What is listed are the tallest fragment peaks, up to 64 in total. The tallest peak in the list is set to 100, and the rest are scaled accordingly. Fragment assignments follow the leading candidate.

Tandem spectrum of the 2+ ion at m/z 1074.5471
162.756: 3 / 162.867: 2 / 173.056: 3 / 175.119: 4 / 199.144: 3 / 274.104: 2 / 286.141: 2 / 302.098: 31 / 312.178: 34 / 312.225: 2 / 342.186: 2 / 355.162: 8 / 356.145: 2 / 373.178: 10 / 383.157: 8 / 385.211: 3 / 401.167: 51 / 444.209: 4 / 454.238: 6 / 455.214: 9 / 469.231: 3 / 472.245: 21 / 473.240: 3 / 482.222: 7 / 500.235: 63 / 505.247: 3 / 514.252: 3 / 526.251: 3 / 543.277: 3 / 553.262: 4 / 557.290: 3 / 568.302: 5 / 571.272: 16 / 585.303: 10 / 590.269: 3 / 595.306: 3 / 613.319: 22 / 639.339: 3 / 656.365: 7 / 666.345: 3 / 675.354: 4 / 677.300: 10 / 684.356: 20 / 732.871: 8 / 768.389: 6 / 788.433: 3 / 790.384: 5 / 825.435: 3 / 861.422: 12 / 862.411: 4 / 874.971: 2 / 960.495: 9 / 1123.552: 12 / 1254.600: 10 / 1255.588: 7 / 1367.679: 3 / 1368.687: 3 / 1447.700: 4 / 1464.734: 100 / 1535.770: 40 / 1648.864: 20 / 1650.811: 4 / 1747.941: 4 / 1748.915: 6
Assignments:
175.119 → y1
312.178 → y2
590.269 → y4
677.300 → y5
790.384 → y6
861.422 → y7
960.495 → y8
1123.552 → y9
1254.600 → y10
1367.679 → y11
1464.734 → y12
732.871 → y12^2+
1535.770 → y13
768.389 → y13^2+
1648.864 → y14
173.056 → b2
302.098 → b3
401.167 → b4
500.235 → b5
613.319 → b6
684.356 → b7
1447.700 → y12-NH3
383.157 → b4-H2O
482.222 → b5-H2O
595.306 → b6-H2O
666.345 → b7-H2O
274.104 → a3
656.365 → a7
199.144 → int. VV
286.141 → int. GEV
342.186 → int. PIM
385.211 → int. GEVV
505.247 → int. PIMY
675.354 → int. PIMYVA
1368.687 → y11 13C
Peptide matches:
1. N[Deamidated]GEVVIAPIMYVALSYDHR | 98%
Mods: deamidation on N1
Calculated monoisotopic mass: 2147.0721 Da
Precursor error: +3.5 ppm
Matched intensity: 77%
Protein match: Dihydrolipoyllysine-residue succinyltransferase component of 2-oxoglutarate dehydrogenase complex (Celly_1821, F0RC10)
Position in protein: 352-370
Taxon: Cellulophaga lytica
Order not fixed by the main ion series: N1-G2, Y16-D17

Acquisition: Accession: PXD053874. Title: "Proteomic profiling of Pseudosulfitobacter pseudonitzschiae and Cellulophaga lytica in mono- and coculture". Organisms in this study: Cellulophaga lytica and Pseudosulfitobacter pseudonitzschiae. Recorded for this sample: material: cells from agar colonies; medium: RMAR agar (1.2% agar). The peptides result from digestion with trypsin. Fragmentation was carried out by HCD, with Orbitrap Exploris 480 as the instrument.